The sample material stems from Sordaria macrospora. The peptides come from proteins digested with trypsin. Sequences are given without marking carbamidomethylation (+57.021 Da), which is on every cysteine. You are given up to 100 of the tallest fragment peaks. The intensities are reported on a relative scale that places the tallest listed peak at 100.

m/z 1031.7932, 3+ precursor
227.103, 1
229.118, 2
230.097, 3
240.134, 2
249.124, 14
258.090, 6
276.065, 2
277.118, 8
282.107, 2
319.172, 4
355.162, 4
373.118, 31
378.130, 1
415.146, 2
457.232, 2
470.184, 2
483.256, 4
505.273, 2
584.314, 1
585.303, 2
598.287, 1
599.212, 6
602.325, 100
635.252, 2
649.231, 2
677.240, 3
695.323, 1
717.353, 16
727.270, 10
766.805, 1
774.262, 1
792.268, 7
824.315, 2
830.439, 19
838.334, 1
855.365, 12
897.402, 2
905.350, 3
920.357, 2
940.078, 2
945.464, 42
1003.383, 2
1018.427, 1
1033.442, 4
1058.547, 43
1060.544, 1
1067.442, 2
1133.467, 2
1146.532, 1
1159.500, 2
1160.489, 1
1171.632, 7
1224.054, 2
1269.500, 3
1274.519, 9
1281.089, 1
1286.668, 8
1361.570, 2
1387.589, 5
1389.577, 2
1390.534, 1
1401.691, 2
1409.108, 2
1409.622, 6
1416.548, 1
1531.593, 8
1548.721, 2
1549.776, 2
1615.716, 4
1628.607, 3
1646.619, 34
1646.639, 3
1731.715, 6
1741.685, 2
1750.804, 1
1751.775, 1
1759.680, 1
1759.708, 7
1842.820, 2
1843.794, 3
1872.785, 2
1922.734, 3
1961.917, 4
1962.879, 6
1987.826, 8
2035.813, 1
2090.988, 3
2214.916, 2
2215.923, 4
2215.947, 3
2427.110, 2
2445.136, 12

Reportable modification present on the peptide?
The answer is no.

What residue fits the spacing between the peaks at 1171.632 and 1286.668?
A difference of 115.036 is observed; it matches aspartate (D), residue mass 115.027.

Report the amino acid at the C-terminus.
Arginine (R).

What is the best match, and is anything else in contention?
FEPCDPEQKPDSDFDDIIDLDPSVGSR
Probability correct: 0.99

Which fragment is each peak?
227.10 = internal EP; 229.12 = internal DI; 230.10 = internal PC-CO; 249.12 = a2; 258.09 = internal PC; 276.07 = internal CD; 277.12 = b2; 319.17 = y3; 355.16 = internal PEQ; 373.12 = internal PCD; 378.13 = internal DFD; 415.15 = internal PDSD; 457.23 = internal DDII; 470.18 = internal DPEQ; 483.26 = internal PEQK; 505.27 = y5; 584.31 = y6-H2O; 585.30 = y6-NH3; 599.21 = internal PCDPE; 602.33 = y6; 649.23 = b5; 677.24 = internal PDSDFD; 717.35 = y7; 727.27 = internal PCDPEQ; 830.44 = y8; 838.33 = b14-NH3(2+); 945.46 = y9; 1003.38 = b8; 1018.43 = b17(2+); 1058.55 = y10; 1171.63 = y11; 1286.67 = y12; 1401.69 = y13; 1750.80 = y16; 1922.73 = b16; 1962.88 = y18; 2035.81 = b17; 2090.99 = y19; 2427.11 = y22-H2O; 2445.14 = y22

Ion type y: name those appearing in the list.
y3, y5, y6, y7, y8, y9, y10, y11, y12, y13, y16, y18, y19 and y22.

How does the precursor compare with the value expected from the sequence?
The calculated m/z is 1031.7925, so the error is +0.7 ppm.

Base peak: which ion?
m/z 602.325 represents y6, namely the last 6 residues (PSVGSR), charge 1+.

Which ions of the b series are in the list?
b2, b5, b8, b16 and b17.